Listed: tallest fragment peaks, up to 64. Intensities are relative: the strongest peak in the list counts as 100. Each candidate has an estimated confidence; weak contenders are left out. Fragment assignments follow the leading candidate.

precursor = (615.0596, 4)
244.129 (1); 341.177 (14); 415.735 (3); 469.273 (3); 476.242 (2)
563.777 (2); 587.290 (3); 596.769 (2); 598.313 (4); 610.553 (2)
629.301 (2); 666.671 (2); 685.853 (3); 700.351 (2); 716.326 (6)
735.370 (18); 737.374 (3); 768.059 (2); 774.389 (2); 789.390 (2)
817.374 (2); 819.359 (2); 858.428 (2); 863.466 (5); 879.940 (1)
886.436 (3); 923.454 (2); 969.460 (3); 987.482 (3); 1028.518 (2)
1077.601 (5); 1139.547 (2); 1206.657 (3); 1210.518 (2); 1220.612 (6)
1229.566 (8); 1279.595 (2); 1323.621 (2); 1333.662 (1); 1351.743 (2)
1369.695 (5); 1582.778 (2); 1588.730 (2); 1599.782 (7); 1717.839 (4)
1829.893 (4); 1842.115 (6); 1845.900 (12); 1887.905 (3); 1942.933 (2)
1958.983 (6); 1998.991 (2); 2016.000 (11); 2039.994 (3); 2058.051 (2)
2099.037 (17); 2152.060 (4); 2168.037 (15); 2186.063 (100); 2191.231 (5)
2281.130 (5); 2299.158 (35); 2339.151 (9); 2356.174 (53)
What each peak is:
2186.063 y(18)
2356.174 y(20)
2299.158 y(19)
735.370 y(6)
2099.037 y(17)
2168.037 y(18)-H2O
341.177 y(3)
2339.151 y(20)-NH3
1599.782 y(13)
2281.130 y(19)-H2O
1369.695 y(11)
1077.601 y(9)
863.466 y(7)
598.313 y(5)
1206.657 y(10)
969.460 b(9)-H2O
469.273 y(4)
987.482 b(9)
1582.778 y(13)-NH3
610.553 precursor-H2O 4+
700.351 y(17) 3+
858.428 b(8)
666.671 y(16) 3+
244.129 y(2)
Peptide call: TGLSTRNQETYETLKHEKPPQ, 99%
Mods: none; Chemical formula: C105H169N31O37; Mass error: -8.2 ppm; Share of listed intensity explained: 70%; Cleavages seen: 16 of 20; Organism: Homo sapiens; Precursor neutral mass: 2456.209 Da; Stretches of unproven order: R6-Q8, T13-L14, P20-Q21

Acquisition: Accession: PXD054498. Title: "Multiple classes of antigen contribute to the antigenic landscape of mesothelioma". Taxonomy: Homo sapiens. Sample details: material: pleural effusion cells; clinical group: epithelioid malignant pleural mesothelioma; extract: HLA class I peptides (W6/32 immunoprecipitation). Prep note: protease digestion skipped. Data acquired on Bruker Daltonics timsTOF series.